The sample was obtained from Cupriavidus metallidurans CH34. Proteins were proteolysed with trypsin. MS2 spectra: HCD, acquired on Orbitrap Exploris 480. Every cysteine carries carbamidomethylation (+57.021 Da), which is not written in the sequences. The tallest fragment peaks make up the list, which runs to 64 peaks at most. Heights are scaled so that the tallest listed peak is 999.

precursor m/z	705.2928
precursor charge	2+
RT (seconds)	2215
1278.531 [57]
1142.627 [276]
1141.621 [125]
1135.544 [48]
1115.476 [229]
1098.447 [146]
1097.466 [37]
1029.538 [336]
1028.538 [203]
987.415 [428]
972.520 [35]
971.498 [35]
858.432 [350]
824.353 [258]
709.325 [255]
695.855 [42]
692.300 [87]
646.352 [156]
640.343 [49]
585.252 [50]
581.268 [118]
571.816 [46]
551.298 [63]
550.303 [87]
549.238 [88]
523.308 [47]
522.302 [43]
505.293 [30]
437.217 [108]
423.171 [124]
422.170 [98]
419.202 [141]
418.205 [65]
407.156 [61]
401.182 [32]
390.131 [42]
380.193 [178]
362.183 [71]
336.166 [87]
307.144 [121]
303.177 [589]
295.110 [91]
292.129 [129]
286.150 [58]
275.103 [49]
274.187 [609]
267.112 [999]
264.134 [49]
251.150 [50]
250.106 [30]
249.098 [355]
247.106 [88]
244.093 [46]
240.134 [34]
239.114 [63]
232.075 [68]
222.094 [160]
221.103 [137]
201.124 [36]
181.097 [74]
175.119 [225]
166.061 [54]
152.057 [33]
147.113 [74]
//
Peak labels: 303.177 = y2, 987.415 = y7, 824.353 = y6, 709.325 = y5, 1115.476 = y8, 175.119 = y1, 1098.447 = y8-NH3, 292.129 = int(YQ), 423.171 = b3, 581.268 = y4, 295.110 = b2, 549.238 = y8-H2O++, 692.300 = y5-NH3, 418.205 = y3, 407.156 = int(QYD), 286.150 = y2-NH3, 1278.531 = y9, 264.134 = int(YQ-CO), 244.093 = int(DQ), 1097.466 = y8-H2O, 401.182 = y3-NH3
Best match: MYQYDQYDQR
Probability correct: 0.99
Competing matches: none close
Modifications: none | Elemental formula: C61H84N16O21S | Mass error: -0.5 ppm | Backbone bonds with an ion: 9 of 9 | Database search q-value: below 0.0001 | Measured neutral mass: 1408.571 Da | Residues the ladder does not order: none